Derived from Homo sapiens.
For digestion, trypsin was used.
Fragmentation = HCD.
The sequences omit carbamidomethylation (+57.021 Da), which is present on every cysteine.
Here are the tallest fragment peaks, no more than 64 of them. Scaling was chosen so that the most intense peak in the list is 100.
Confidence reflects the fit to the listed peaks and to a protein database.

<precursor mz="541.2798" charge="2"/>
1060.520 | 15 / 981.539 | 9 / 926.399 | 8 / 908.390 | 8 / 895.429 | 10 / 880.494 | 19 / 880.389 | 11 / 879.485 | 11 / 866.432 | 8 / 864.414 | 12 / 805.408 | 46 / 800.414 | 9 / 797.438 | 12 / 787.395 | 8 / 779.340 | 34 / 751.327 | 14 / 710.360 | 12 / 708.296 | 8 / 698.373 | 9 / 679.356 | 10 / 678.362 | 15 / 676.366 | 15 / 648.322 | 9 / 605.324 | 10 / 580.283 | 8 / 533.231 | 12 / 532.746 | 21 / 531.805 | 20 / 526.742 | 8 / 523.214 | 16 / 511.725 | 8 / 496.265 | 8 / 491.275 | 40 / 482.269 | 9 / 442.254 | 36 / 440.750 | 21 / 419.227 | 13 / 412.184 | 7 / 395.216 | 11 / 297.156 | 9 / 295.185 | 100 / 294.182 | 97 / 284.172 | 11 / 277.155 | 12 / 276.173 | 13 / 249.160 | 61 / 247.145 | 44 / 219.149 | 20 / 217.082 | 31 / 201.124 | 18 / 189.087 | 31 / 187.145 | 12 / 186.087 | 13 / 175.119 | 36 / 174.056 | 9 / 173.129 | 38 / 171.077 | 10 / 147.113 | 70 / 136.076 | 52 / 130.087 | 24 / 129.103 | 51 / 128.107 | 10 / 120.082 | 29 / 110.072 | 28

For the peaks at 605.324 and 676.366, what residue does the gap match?
For a gap of 71.042, the match is alanine (A), with residue mass 71.037.

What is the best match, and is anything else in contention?
1) YIEASVAGSGK, probability 0.99

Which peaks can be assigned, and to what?
y1 at 147.113 | y5 at 419.227 | y7 at 605.324 | y8 at 676.366 | y9 at 805.408 | b2 at 277.155 | y1-H2O at 129.103 | y1-NH3 at 130.087 | y9-H2O at 787.395 | a2 at 249.160 | Y immonium at 136.076

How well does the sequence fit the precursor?
The mass error is -0.1 ppm, as the calculated m/z is 541.2798.

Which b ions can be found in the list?
b2.

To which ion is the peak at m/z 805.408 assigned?
The signal at m/z 805.408 corresponds to y9, namely the last 9 residues (EASVAGSGK), charge 1+.